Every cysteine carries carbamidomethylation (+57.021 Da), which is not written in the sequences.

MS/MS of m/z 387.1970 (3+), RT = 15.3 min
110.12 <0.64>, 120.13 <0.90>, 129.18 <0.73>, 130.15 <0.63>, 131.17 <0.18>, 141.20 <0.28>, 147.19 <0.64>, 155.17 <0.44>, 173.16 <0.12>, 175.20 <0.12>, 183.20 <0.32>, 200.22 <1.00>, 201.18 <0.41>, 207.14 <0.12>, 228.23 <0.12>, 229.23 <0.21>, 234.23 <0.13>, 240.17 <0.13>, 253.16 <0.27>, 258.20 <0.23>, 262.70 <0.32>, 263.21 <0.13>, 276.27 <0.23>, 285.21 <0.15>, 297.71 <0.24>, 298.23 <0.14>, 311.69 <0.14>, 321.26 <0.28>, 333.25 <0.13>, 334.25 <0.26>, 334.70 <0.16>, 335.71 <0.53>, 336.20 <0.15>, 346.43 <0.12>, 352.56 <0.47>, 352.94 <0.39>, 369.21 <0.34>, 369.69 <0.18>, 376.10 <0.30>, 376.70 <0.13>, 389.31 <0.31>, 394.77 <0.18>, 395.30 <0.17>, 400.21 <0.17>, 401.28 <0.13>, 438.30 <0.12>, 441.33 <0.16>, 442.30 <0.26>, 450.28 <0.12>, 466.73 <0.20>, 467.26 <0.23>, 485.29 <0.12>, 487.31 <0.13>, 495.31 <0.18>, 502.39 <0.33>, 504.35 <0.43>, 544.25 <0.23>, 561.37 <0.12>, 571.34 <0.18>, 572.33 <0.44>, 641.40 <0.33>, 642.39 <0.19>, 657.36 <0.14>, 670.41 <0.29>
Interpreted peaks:
* 147.19 = y1+
* 276.27 = y2+
* 389.31 = y3+
* 504.35 = y4+
* 641.40 = y5+
* 321.26 = y5++
* 394.77 = y6++
* 438.30 = y7++
* 466.73 = y8++
* 228.23 = b2+
* 285.21 = b3+
* 129.18 = y1-H2O+
* 487.31 = y4-NH3+
* 200.22 = a2+
* 110.12 = immonium H
* 120.13 = immonium F
Peptide call: NIGSFHDLEK (confidence 0.99)
Molecular formula: C51H78N14O17
Mass error: +1.9 ppm
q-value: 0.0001
Protein's organism: Nitrosopumilus maritimus
Neutral mass: 1158.569 Da

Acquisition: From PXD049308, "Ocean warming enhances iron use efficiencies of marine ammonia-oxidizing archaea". Material from Nitrosopumilus maritimus SCM1 was analysed. Sample conditions: strain: SCM1; material: whole cells; medium: trace metal clean medium with 1 mM ammonia. Digest: trypsin. MS/MS acquired on Orbitrap Fusion. Fragment tolerance: 0.5 m/z.